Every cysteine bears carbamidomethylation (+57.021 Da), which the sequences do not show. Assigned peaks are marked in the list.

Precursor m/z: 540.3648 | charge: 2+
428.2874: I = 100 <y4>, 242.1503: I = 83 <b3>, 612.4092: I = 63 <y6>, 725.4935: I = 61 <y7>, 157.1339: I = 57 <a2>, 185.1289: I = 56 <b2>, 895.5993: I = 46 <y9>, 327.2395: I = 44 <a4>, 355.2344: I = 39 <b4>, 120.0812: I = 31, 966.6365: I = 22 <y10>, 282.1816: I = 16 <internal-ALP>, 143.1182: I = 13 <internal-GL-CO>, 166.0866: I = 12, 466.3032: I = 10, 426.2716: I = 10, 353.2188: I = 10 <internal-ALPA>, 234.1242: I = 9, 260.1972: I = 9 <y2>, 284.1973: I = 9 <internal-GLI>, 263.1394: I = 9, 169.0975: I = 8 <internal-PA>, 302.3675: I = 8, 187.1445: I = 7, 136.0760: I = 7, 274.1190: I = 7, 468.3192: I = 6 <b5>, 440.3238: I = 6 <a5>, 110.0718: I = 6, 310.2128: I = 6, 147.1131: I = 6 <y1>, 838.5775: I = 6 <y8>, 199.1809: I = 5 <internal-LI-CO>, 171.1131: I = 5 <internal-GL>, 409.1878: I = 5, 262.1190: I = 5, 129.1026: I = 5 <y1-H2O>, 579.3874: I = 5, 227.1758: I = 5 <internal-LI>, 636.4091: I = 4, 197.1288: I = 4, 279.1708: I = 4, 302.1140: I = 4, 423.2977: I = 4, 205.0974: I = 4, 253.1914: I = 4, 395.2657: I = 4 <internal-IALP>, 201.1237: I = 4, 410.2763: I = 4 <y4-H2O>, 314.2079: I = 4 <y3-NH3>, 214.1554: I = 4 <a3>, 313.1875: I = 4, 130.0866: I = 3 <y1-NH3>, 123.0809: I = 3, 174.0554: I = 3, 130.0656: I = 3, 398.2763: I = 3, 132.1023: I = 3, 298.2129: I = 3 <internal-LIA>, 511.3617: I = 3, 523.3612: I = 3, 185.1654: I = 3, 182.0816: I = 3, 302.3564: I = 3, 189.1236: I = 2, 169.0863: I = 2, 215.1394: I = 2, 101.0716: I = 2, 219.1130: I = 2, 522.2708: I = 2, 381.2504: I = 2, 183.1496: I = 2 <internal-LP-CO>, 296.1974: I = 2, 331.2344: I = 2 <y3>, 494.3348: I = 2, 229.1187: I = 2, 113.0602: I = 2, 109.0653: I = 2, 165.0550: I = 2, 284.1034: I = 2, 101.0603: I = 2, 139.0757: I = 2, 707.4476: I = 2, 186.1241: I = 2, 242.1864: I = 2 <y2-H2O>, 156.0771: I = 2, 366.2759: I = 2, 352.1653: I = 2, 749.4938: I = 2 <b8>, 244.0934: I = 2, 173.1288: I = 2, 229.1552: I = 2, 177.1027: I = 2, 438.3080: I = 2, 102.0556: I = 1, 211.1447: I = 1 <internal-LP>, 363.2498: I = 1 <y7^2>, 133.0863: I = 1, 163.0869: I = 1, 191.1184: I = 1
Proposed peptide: IAGLIALPALK [0.99]
Mods: none
Elemental formula: C52H94N12O12
Theoretical neutral mass: 1078.7114 Da
Error: +3.4 ppm
Explained intensity: 73%
Source protein: Phosphate acyltransferase (plsX, Q5ZVP8)
Position in protein: 264-274
Species: Legionella pneumophila
Stretches of unproven order: A6-L7

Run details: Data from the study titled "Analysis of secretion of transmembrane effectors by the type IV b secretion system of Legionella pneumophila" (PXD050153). Taxon: Legionella pneumophila. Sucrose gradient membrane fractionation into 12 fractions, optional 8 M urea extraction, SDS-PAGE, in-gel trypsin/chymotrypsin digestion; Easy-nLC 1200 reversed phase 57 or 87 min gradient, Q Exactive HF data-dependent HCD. Digestion of the proteins employed trypsin. These are HCD spectra.